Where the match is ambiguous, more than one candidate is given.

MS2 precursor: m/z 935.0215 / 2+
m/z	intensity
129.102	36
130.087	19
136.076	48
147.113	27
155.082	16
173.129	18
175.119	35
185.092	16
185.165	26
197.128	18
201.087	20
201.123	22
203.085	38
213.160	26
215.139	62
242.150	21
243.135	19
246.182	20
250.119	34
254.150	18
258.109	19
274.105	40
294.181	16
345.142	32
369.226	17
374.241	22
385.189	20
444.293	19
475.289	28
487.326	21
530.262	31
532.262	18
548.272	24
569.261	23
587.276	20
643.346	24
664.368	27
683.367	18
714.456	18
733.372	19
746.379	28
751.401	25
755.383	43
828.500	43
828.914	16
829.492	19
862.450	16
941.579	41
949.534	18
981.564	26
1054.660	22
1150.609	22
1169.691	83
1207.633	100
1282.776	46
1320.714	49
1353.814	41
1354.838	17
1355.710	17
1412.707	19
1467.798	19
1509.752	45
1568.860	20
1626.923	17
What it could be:
  EISGEAIDLINNLLQVK (near certain, 99%)
Calculated mass: 1868.0255 Da
Matched intensity: 36%
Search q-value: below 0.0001
Precursor neutral mass: 1868.028 Da
Interpreted peaks: 1169.691 y10; 215.139 a2; 1282.776 y11; 828.500 y7; 1353.814 y12; 941.579 y8; 274.105 int. SGE; 129.102 y1-H2O; 345.142 int. SGEA; 147.113 y1; 569.261 b6-H2O; 374.241 y3; 1054.660 y9; 487.326 y4; 246.182 y2; 243.135 b2; 258.109 int. GEA; 130.087 y1-NH3; 714.456 y6; 1626.923 y15

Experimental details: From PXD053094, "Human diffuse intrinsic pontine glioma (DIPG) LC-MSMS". The analysed material came from Homo sapiens. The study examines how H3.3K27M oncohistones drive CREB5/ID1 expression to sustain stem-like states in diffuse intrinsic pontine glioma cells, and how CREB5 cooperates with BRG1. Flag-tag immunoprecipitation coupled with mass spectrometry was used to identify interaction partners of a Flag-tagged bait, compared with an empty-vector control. Conditions of this sample: material: anti-Flag immunoprecipitate from whole-cell lysate; extract: Flag affinity pull-down, SDS-PAGE gel bands. Enzyme: trypsin. Mass spectrometer Q Exactive HF, fragmentation HCD.